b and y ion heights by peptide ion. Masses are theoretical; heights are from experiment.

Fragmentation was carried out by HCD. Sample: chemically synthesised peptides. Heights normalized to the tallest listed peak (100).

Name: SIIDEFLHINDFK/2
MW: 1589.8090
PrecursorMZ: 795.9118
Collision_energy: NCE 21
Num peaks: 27
147.113 13 y(1)
201.123 31 b(2)
294.181 100 y(2)
314.207 10 b(3)
409.208 9 y(3)
429.234 11 b(4)
523.251 29 y(4)
558.277 12 b(5)
581.798 9 y(9) 2+
636.335 23 y(5)
639.312 23 y(10) 2+
649.325 2 b(11) 2+
695.854 85 y(11) 2+
705.345 13 b(6)
722.859 1 b(12) 2+
773.394 65 y(6)
818.429 12 b(7)
886.478 26 y(7)
955.488 18 b(8)
1033.547 21 y(8)
1068.572 20 b(9)
1162.589 12 y(9)
1182.615 6 b(10)
1277.616 24 y(10)
1297.642 59 b(11)
1390.700 15 y(11)
1444.711 13 b(12)

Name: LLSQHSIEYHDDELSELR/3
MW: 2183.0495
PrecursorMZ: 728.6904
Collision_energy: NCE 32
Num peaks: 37
175.119 25 y(1)
227.175 48 b(2)
288.203 77 y(2)
314.207 9 b(3)
417.246 6 y(3)
442.266 2 b(4)
504.278 31 y(4)
557.262 52 y(9) 2+
579.325 14 b(5)
604.807 8 b(10) 2+
617.362 31 y(5)
638.794 35 y(10) 2+
662.320 11 b(11) 2+
666.357 12 b(6)
703.315 11 y(11) 2+
719.833 15 b(12) 2+
746.404 37 y(6)
759.857 14 y(12) 2+
779.441 6 b(7)
784.355 14 b(13) 2+
803.373 54 y(13) 2+
840.897 6 b(14) 2+
861.431 52 y(7)
871.903 74 y(14) 2+
884.413 2 b(15) 2+
908.484 25 b(8)
935.932 5 y(15) 2+
948.934 5 b(16) 2+
976.458 100 y(8)
979.448 66 y(16) 2+
1035.990 8 y(17) 2+
1071.547 17 b(9)
1113.517 35 y(9)
1276.580 17 y(10)
1405.623 12 y(11)
1518.707 6 y(12)
1605.739 6 y(13)

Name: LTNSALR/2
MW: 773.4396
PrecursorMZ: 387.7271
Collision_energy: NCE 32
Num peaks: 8
175.119 48 y(1)
215.139 18 b(2)
288.203 13 y(2)
329.182 1 b(3)
359.240 12 y(3)
446.272 40 y(4)
560.315 100 y(5)
661.363 69 y(6)

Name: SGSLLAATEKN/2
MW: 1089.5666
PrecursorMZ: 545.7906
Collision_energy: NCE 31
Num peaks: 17
133.061 36 y(1)
145.061 13 b(2)
232.093 42 b(3)
261.156 27 y(2)
345.177 30 b(4)
373.706 2 y(7) 2+
390.198 12 y(3)
458.261 14 b(5)
491.246 22 y(4)
529.298 9 b(6)
562.283 44 y(5)
600.335 3 b(7)
633.320 100 y(6)
701.383 5 b(8)
746.404 69 y(7)
859.488 11 y(8)
946.520 6 y(9)